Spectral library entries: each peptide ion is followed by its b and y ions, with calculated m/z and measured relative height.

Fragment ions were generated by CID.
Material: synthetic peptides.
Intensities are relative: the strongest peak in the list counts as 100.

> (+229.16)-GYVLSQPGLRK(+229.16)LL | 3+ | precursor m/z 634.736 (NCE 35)
287.19; 13 b1
450.26; 47 b2
513.36; 53 y7++
549.32; 100 b3
577.38; 20 y8++
602.44; 40 y3
620.90; 47 y9++
650.88; 20 b10++
662.41; 67 b4
677.44; 53 y10++
726.98; 80 y11++
749.44; 53 b5
808.51; 53 y12++
871.63; 13 y5
877.50; 80 b6
1025.70; 33 y7

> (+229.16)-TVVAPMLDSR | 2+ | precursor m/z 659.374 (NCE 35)
262.15; 74 y2
331.22; 14 b1
359.68; 12 y6++
377.18; 10 y3
430.29; 18 b2
444.73; 4 y8++
490.26; 2 y4
529.35; 25 b3
600.39; 42 b4
621.30; 2 y5
718.36; 13 y6
789.39; 15 y7
828.49; 8 b6
888.46; 19 y8
941.57; 12 b7
987.53; 11 y9
1056.60; 100 b8
1143.63; 15 b9

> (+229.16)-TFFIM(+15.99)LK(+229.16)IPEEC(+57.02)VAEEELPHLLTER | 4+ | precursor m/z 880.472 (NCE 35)
331.22; 1 b1
384.72; 4 y6++
405.21; 4 y3
433.25; 13 y7++
478.29; 1 b2
489.79; 3 y8++
518.29; 10 y4
554.31; 3 y9++
618.83; 2 y10++
625.35; 4 b3
631.38; 12 y5
678.41; 31 b7++
683.35; 2 y11++
684.33; 2 y17+++
718.87; 4 y12++
734.95; 80 b8++
738.44; 4 b4
768.44; 9 y6
783.48; 1 b9++
841.11; 2 y19+++
848.42; 13 y14++
865.49; 100 y7
912.94; 16 y15++
927.82; 1 y21+++
963.50; 8 b20+++
978.57; 13 y8
992.54; 16 b12++
1001.20; 13 b21+++
1025.99; 10 y17++
1038.89; 12 b22+++
1042.07; 39 b13++
1072.58; 2 b23+++
1077.59; 27 b14++
1082.53; 2 y18++
1107.62; 11 y9
1115.59; 8 b24+++
1142.11; 20 b15++
1206.63; 10 b16++
1236.66; 8 y10
1271.15; 35 b17++
1327.70; 26 b18++
1355.82; 1 b7
1365.70; 5 y11
1436.74; 3 y12
1468.90; 2 b8

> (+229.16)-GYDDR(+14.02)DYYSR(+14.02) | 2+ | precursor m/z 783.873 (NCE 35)
276.17; 1 y2
287.19; 2 b1
425.72; 2 b5++
439.23; 3 y3
444.22; 14 y6++
450.26; 5 b2
483.23; 5 b6++
501.74; 33 y7++
559.25; 3 y8++
564.76; 9 b7++
565.28; 93 b3
602.29; 100 y4
640.78; 2 y9++
646.29; 4 b8++
680.31; 79 b4
689.81; 16 b9++
717.32; 26 y5
850.43; 8 b5
887.44; 37 y6
965.45; 75 b6
1002.46; 36 y7
1117.49; 1 y8
1128.52; 2 b7
1291.58; 2 b8
1378.61; 9 b9

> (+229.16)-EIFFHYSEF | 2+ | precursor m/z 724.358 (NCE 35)
295.13; 2 y2
359.21; 3 b1
382.16; 1 y3
452.25; 100 b5++
472.30; 5 b2
533.78; 69 b6++
545.22; 9 y4
577.30; 69 b7++
619.37; 22 b3
641.82; 84 b8++
682.28; 11 y5
766.43; 65 b4
829.35; 4 y6
903.49; 52 b5
976.42; 2 y7
1066.56; 8 b6
1089.50; 1 y8
1153.59; 1 b7

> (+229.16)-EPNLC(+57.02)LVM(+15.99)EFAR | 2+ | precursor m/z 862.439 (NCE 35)
359.21; 90 b1
393.22; 17 y3
456.27; 4 b2
522.27; 5 y4
570.31; 14 b3
577.79; 1 y9++
634.81; 5 y10++
669.30; 9 y5
683.39; 2 b4
768.37; 8 y6
843.42; 15 b5
881.45; 5 y7
956.51; 16 b6
1041.49; 12 y8
1055.58; 29 b7
1154.57; 5 y9
1202.61; 5 b8
1268.61; 7 y10
1331.65; 16 b9
1365.67; 100 y11
1478.72; 3 b10
1549.76; 8 b11

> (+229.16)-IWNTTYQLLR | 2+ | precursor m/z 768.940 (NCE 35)
288.20; 2 y2
343.25; 36 b1
401.29; 3 y3
504.78; 1 y8++
529.33; 18 b2
643.38; 17 b3
692.41; 9 y5
744.42; 12 b4
793.46; 11 y6
845.47; 26 b5
894.50; 18 y7
1008.54; 48 b6
1136.59; 28 b7
1194.63; 100 y9
1249.68; 20 b8
1362.76; 16 b9